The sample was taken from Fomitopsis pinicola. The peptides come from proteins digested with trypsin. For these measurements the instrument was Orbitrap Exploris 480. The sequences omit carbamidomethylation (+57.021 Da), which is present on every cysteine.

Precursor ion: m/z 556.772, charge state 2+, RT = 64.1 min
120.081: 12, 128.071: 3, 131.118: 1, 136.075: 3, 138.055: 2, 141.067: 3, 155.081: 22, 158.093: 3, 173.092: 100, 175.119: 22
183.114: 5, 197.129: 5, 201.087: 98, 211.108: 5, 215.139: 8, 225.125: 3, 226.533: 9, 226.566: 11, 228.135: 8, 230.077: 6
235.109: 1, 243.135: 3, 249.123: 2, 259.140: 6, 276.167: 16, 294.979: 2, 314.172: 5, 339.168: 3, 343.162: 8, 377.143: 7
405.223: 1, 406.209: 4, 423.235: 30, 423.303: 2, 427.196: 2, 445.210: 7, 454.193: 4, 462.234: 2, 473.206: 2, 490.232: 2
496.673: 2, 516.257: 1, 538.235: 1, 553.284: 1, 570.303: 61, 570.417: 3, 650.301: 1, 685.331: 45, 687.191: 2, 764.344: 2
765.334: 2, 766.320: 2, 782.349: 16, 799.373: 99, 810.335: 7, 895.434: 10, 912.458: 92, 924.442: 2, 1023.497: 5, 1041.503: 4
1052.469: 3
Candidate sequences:
  AELNDFFTR | 0.99
Monoisotopic mass: 1111.5298 Da; Cleavages seen: 8 of 8; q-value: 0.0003; Residues the ladder does not order: none
Peaks accounted for:
120.081: 12 "imm F", 128.071: 3 "none", 131.118: 1 "none", 136.075: 3 "none", 138.055: 2 "none", 141.067: 3 "none", 155.081: 22 "none", 158.093: 3 "y1-NH3", 173.092: 100 "a2", 175.119: 22 "y1"
183.114: 5 "none", 197.129: 5 "none", 201.087: 98 "b2", 211.108: 5 "none", 215.139: 8 "EL-CO internal", 225.125: 3 "EL-H2O internal", 226.533: 9 "none", 226.566: 11 "none", 228.135: 8 "LN internal", 230.077: 6 "ND internal"
235.109: 1 "none", 243.135: 3 "EL internal", 249.123: 2 "FT internal", 259.140: 6 "y2-NH3", 276.167: 16 "y2", 294.979: 2 "none", 314.172: 5 "b3", 339.168: 3 "none", 343.162: 8 "LND internal", 377.143: 7 "NDF internal"
405.223: 1 "y3-H2O", 406.209: 4 "y3-NH3", 423.235: 30 "y3", 423.303: 2 "none", 427.196: 2 "none", 445.210: 7 "none", 454.193: 4 "none", 462.234: 2 "none", 473.206: 2 "none", 490.232: 2 "LNDF internal"
496.673: 2 "none", 516.257: 1 "none", 538.235: 1 "none", 553.284: 1 "none", 570.303: 61 "y4", 570.417: 3 "none", 650.301: 1 "none", 685.331: 45 "y5", 687.191: 2 "none", 764.344: 2 "none"
765.334: 2 "none", 766.320: 2 "none", 782.349: 16 "y6-NH3", 799.373: 99 "y6", 810.335: 7 "none", 895.434: 10 "y7-NH3", 912.458: 92 "y7", 924.442: 2 "none", 1023.497: 5 "y8-H2O", 1041.503: 4 "y8"
1052.469: 3 "none"